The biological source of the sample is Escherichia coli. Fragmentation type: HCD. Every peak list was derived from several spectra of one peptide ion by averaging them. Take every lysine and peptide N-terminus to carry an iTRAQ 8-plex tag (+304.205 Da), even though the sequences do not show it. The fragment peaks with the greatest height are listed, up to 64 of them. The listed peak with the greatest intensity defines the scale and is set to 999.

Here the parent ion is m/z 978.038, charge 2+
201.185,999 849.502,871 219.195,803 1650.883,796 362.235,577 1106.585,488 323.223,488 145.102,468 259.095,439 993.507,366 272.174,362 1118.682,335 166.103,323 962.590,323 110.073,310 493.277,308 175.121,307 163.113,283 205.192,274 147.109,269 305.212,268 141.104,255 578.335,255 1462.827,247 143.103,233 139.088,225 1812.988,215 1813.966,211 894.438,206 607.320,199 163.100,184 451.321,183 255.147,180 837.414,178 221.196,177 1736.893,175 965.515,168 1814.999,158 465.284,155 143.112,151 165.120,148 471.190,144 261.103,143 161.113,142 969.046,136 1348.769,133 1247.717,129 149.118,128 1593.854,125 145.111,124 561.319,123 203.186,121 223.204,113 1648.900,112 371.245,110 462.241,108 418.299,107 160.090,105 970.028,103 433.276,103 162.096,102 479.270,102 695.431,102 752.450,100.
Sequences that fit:
1. GMNTEGVLPGPLNVPR	0.99
Theoretical neutral mass: 1954.0613 Da
Explained intensity: 41%
Cleavages seen: 13 of 15
Source protein: L-serine dehydratase TdcG (tdcG, P42630)
Order not shown by the fragments: P11-N13
Interpreted peaks: 175.121 y1, 272.174 y2, 371.245 y3, 695.431 y6, 752.450 y7, 849.502 y8, 962.590 y9, 1118.682 y11, 1247.717 y12, 1348.769 y13, 1462.827 y14, 1593.854 y15, 362.235 b1, 493.277 b2, 607.320 b3, 837.414 b5, 894.438 b6, 993.507 b7, 1106.585 b8, 255.147 y2-NH3, 465.284 a2, 965.515 a7, 969.046 precursor-H2O^2+, 479.270 internal PGPLN, 578.335 internal PGPLNV, 305.212 whole tag